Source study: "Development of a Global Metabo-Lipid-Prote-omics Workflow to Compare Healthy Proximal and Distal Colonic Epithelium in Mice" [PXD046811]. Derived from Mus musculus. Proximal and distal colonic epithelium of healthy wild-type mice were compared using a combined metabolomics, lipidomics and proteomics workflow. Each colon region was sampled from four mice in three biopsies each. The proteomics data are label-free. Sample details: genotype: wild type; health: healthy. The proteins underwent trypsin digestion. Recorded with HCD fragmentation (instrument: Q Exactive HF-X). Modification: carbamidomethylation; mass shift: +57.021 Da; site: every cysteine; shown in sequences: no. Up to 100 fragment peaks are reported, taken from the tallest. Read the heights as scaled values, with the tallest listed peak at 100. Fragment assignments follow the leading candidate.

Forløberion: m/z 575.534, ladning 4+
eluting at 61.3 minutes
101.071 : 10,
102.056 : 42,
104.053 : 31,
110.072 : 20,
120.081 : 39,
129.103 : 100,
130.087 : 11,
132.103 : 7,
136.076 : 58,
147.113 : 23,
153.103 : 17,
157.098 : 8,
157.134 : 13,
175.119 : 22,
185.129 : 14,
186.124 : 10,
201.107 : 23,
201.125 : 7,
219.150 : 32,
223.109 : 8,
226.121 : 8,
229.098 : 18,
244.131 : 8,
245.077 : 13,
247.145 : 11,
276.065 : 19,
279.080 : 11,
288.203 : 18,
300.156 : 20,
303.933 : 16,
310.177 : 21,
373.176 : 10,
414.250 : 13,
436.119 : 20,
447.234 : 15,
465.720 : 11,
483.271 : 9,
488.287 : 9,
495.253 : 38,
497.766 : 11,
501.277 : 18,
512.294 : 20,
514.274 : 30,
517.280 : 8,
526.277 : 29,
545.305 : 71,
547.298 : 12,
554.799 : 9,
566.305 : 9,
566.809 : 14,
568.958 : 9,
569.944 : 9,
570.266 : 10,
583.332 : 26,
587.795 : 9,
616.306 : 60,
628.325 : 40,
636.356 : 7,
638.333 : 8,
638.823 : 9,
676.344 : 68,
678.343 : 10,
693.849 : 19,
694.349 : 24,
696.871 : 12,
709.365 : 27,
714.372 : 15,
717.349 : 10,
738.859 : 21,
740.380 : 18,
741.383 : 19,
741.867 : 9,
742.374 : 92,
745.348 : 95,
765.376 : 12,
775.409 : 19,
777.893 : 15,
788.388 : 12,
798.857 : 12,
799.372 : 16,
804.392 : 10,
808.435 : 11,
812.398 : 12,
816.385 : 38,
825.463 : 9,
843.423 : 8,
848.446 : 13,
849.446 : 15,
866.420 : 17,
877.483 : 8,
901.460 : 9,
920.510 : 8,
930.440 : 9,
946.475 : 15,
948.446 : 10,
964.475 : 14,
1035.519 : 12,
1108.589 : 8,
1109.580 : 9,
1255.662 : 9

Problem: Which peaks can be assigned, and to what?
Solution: 147.113 -> y1, 310.177 -> y2, 447.234 -> y3, 709.365 -> y5, 808.435 -> y6, 526.277 -> y8²⁺, 1108.589 -> y9, 554.799 -> y9²⁺, 1255.662 -> y10, 628.325 -> y10²⁺, 693.849 -> y11²⁺, 742.374 -> y12²⁺, 495.253 -> y12³⁺, 777.893 -> y13²⁺, 414.250 -> b4, 501.277 -> b5, 616.306 -> b6, 745.348 -> b7, 373.176 -> b7²⁺, 816.385 -> b8, 129.103 -> y1-H2O, 130.087 -> y1-NH3, 517.280 -> y8-H2O²⁺, 483.271 -> b5-H2O, 717.349 -> a7, 788.388 -> a8, 102.056 -> imm(E), 104.053 -> imm(M), 110.072 -> imm(H), 120.081 -> imm(F), 136.076 -> imm(Y), 694.349 -> y11²⁺ iso1

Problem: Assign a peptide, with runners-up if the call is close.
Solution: RVGTSDEAPMFGDKVYVHYK
Probability correct: 0.99
Runners-up: none

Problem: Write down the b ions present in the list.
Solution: b4, b5, b6, b7 and b8.

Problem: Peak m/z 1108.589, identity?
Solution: What appears at m/z 1108.589 is y9, namely the last 9 residues (GDKVYVHYK), charge 1+.

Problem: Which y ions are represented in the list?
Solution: y1, y2, y3, y5, y6, y8, y9, y10, y11, y12 and y13.

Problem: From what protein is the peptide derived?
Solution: Peptidyl-prolyl cis-trans isomerase FKBP5 (Fkbp5, Q64378), residues 39 to 58.